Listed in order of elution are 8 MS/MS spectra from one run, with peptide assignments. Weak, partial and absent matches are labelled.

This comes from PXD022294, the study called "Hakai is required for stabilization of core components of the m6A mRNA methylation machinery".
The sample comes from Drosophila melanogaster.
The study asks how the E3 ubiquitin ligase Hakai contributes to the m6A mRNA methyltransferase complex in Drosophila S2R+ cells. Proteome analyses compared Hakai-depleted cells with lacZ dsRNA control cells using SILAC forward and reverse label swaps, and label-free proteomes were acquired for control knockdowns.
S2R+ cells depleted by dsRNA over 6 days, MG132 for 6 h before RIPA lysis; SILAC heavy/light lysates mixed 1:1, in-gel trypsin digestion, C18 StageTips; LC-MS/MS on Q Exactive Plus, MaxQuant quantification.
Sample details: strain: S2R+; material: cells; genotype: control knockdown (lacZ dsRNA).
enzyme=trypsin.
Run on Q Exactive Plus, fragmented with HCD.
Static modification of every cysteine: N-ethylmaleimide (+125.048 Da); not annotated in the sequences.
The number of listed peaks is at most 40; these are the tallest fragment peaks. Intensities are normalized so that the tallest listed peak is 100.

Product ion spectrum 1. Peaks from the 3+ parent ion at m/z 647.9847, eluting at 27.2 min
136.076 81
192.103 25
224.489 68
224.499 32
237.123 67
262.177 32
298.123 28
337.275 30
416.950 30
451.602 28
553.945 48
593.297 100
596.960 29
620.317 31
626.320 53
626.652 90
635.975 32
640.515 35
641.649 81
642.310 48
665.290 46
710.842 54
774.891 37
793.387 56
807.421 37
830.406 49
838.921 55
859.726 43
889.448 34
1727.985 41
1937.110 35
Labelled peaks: 665.290 -> y5 | 793.387 -> y6 +K | 710.842 -> y11^2 | 774.891 -> y12^2 +K | 838.921 -> y13^2 +Q | 889.448 -> y14^2 +T | 593.297 -> y14^3 | 830.406 -> y13-NH3^2 | 237.123 -> a2 | 626.320 -> precursor-CH4SO^3 | 641.649 -> precursor-H2O^3 | 136.076 -> imm(Y) | 626.652 -> precursor-CH4SO^3+i
Ranked matches:
- YTQKQEEQIKNQM[+15.9949]EK via the M+1 peak, 90%
Formula: C81H133N23O30S; Theoretical neutral mass: 1939.9309 Da; Precursor neutral mass: 1940.932 Da (M+1 peak)

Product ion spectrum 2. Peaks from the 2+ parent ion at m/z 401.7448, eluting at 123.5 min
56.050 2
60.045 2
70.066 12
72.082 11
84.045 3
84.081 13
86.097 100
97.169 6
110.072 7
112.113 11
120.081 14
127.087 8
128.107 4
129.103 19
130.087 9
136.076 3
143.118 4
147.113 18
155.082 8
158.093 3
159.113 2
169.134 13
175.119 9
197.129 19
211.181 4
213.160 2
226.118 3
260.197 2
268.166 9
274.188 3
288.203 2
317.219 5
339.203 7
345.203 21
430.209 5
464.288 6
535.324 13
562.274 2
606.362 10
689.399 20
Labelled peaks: no ion series assigned
Ranked matches: no peptide assigned
Precursor neutral mass: 801.475 Da

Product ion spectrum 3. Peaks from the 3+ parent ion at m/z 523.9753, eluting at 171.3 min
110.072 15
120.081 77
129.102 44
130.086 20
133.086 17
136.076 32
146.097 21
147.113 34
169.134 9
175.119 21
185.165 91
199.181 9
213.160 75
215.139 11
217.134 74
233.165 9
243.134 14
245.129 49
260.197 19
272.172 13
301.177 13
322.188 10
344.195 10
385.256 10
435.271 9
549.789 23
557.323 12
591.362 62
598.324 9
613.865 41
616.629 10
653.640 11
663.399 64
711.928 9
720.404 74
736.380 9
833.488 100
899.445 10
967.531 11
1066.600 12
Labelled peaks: 147.113 -> y1 +K | 260.197 -> y2 +I | 557.323 -> y9^2 | 613.865 -> y10^2 +L | 663.399 -> y11^2 +V | 245.129 -> b2 +[+26.0157]-FA | 344.195 -> b3 +V | 549.789 -> b9^2 | 129.102 -> y1-H2O | 130.086 -> y1-NH3 | 146.097 -> a1 | 217.134 -> a2 | 120.081 -> imm(F)
Ranked matches:
- [+26.0157]-FAVLDRNQQLVIK, 65%
Precursor neutral mass: 1568.904 Da

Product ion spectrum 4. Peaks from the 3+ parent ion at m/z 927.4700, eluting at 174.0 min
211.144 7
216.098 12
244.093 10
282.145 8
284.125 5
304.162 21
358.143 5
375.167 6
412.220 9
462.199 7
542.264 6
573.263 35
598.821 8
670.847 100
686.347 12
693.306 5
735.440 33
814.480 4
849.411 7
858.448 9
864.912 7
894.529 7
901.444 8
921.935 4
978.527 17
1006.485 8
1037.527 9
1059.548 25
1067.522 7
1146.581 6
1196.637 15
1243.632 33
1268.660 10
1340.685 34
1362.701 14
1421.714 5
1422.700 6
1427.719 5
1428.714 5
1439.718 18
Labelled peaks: 304.162 -> y2 +ER | 573.263 -> y5 +PGD | 686.347 -> y6 +L | 849.411 -> y7 +Y | 1059.548 -> y9 +PL | 1146.581 -> y10 +S | 1243.632 -> y11 +P | 1340.685 -> y12 +P | 670.847 -> y12^2 | 1427.719 -> y13 +S | 901.444 -> y16^2 +PYN | 1268.660 -> y23^2 | 244.093 -> b2 +NE | 978.527 -> b9 | 1439.718 -> b13 | 1421.714 -> b13-H2O | 1422.700 -> b13-NH3 | 216.098 -> a2 | 211.144 -> internal-PL | 282.145 -> internal-SPP | 284.125 -> internal-PAD | 375.167 -> internal-PYN | 412.220 -> internal-PADK | 462.199 -> internal-PYNS | 1428.714 -> y13+i
Ranked matches:
- NEPADKPLLPYNSPPSPLYLPGDER via the M+1 peak, 90%
Formula: C126H191N31O40; Theoretical neutral mass: 2778.3865 Da; Precursor neutral mass: 2779.388 Da (M+1 peak)

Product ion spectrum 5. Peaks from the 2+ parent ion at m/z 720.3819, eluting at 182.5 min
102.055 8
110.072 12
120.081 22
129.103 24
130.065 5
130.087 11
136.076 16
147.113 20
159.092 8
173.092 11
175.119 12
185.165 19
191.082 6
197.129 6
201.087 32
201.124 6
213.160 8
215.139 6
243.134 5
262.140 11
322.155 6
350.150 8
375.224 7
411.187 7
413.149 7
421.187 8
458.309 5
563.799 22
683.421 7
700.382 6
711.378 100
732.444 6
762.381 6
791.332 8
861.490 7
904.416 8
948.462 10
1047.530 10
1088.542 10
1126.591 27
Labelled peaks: 147.113 -> y1 +K | 1126.591 -> y9 | 563.799 -> y9^2 | 201.087 -> b2 +[+42.0106]-SA | 129.103 -> y1-H2O | 130.087 -> y1-NH3 | 102.055 -> a1 | 173.092 -> a2 | 711.378 -> precursor-H2O^2 | 215.139 -> internal-EI-CO | 243.134 -> internal-EI | 110.072 -> imm(H) | 120.081 -> imm(F)
Ranked matches:
- [+42.0106]-SAIPNEILEHFK, 30%
Precursor neutral mass: 1438.749 Da

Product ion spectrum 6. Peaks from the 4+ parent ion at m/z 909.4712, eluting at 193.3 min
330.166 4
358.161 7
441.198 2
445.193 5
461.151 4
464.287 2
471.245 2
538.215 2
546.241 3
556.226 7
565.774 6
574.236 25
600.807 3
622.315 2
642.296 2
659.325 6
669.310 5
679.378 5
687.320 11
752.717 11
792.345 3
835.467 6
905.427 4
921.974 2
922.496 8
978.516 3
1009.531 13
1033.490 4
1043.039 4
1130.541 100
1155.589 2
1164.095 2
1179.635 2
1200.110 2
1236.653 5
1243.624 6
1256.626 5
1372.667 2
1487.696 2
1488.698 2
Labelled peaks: 464.287 -> y4 | 679.378 -> y6 +SQ | 835.467 -> y8 +GV | 922.496 -> y9 +S | 1009.531 -> y10 +S | 1179.635 -> y12 +GL | 1236.653 -> y13 +G | 1243.624 -> b13 | 622.315 -> b13^2 | 921.974 -> b19^2 | 978.516 -> b20^2 +L | 1043.039 -> b21^2 +E | 752.717 -> b23^3 +NG | 1164.095 -> b24^2 +A | 1256.626 -> b27^2 +AGG
Ranked matches:
- DGGLELGDKSGLTGIKTEALENGAAGGLSSGVSQFGLK via the M+1 peak, 85%
Formula: C155H257N43O57; Theoretical neutral mass: 3632.8533 Da; Precursor neutral mass: 3633.856 Da (M+1 peak)

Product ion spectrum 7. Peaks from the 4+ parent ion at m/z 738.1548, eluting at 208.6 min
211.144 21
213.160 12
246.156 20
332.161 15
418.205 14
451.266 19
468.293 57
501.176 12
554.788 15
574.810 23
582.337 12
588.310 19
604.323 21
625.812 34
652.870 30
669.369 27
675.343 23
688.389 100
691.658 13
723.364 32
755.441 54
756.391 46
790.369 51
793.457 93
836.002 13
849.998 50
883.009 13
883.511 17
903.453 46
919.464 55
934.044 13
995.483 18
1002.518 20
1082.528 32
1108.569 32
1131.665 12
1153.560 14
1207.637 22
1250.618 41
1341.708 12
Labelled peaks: 468.293 -> y4 | 582.337 -> y5 +N | 669.369 -> y6 +S | 919.464 -> y8 +YS | 1082.528 -> y9 +Y | 1153.560 -> y10 +A | 1250.618 -> y11 +P | 625.812 -> y11^2 | 652.870 -> b11^2 | 688.389 -> b12^2 +A | 793.457 -> b14^2 +PL | 849.998 -> b15^2 +L | 934.044 -> b17^2 +PA | 451.266 -> y4-NH3 | 211.144 -> internal-PL | 332.161 -> internal-PAY
Ranked matches:
- LLDRDIHTLLNAPLLPAYYSSNPPVR via the M+1 peak, 90%
Formula: C135H214N36O38; Theoretical neutral mass: 2947.5920 Da; Precursor neutral mass: 2948.590 Da (M+1 peak)

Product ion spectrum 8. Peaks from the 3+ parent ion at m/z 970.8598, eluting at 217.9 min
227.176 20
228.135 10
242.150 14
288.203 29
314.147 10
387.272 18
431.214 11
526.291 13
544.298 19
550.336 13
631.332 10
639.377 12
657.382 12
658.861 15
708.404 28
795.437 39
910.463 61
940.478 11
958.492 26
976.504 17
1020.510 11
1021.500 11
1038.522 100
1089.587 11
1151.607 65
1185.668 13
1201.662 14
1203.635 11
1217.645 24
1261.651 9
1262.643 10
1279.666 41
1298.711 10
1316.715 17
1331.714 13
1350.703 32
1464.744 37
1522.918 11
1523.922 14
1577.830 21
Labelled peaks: 288.203 -> y2 +LR | 387.272 -> y3 +V | 550.336 -> y4 +Y | 708.404 -> y6 +GT | 795.437 -> y7 +S | 910.463 -> y8 +D | 1038.522 -> y9 +Q | 1151.607 -> y10 +L | 1279.666 -> y11 +Q | 1350.703 -> y12 +A | 1464.744 -> y13 +N | 1577.830 -> y14 +L | 227.176 -> b2 +IL | 544.298 -> b5 +STE | 657.382 -> b6 +L | 1020.510 -> y9-H2O | 1021.500 -> y9-NH3 | 1261.651 -> y11-H2O | 1262.643 -> y11-NH3 | 631.332 -> y11-H2O^2 | 526.291 -> b5-H2O | 639.377 -> b6-H2O | 228.135 -> internal-QV | 242.150 -> internal-LQ | 314.147 -> internal-NAQ | 431.214 -> internal-LSTE
Ranked matches:
- ILSTELSTM[+15.9949]LQVLNAQLQDSGTYVLR via the M+1 peak, 90%
Formula: C126H213N33O43S; Theoretical neutral mass: 2908.5216 Da; Precursor neutral mass: 2909.558 Da (M+1 peak)